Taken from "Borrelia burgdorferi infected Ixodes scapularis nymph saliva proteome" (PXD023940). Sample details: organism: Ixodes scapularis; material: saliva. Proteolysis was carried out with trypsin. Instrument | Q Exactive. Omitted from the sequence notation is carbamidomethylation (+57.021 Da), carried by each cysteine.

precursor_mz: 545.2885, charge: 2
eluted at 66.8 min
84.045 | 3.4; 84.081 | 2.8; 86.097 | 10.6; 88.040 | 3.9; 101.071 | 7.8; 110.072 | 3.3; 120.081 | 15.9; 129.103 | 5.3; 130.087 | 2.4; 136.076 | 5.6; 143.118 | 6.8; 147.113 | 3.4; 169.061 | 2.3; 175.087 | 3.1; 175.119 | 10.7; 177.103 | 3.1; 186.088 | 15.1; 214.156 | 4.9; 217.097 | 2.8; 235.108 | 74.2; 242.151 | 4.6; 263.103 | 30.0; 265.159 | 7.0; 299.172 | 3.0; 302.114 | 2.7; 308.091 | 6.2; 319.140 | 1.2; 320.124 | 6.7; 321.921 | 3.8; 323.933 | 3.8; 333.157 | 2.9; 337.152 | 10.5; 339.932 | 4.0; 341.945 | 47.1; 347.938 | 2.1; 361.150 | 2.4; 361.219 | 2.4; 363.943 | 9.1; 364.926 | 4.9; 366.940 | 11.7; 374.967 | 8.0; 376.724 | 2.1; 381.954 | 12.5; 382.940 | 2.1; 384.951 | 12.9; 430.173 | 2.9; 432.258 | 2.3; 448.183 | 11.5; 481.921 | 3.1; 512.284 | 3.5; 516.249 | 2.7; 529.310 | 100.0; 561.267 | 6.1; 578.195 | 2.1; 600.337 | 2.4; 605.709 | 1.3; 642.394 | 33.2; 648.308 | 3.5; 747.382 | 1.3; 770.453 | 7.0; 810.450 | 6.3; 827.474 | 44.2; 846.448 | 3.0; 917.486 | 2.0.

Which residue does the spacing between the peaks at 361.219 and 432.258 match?
The peaks are 71.039 apart, matching alanine (A) with residue mass 71.037.

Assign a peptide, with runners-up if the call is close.
DFGQLPASVR
Probability correct: 0.99
Not ruled out: none close

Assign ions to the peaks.
| m/z | ion |
|---|---|
| 529.310 | y5 |
| 235.108 | a2 |
| 827.474 | y8 |
| 642.394 | y6 |
| 263.103 | b2 |
| 120.081 | imm(F) |
| 186.088 | int GQ |
| 448.183 | b4 |
| 175.119 | y1 |
| 86.097 | imm(L/I) |
| 101.071 | imm(Q) |
| 770.453 | y7 |
| 265.159 | y5^2 |
| 320.124 | b3 |
| 810.450 | y8-NH3 |
| 561.267 | b5 |
| 214.156 | int QL-CO |
| 242.151 | int QL |
| 88.040 | a1 |
| 512.284 | y5-NH3 |
| 84.045 | imm(Q-NH3) |
| 299.172 | int GQL |
| 333.157 | int FGQ |
| 430.173 | b4-H2O |
| 302.114 | b3-H2O |
| 361.219 | y3 |
| 432.258 | y4 |
| 376.724 | y7-H2O^2 |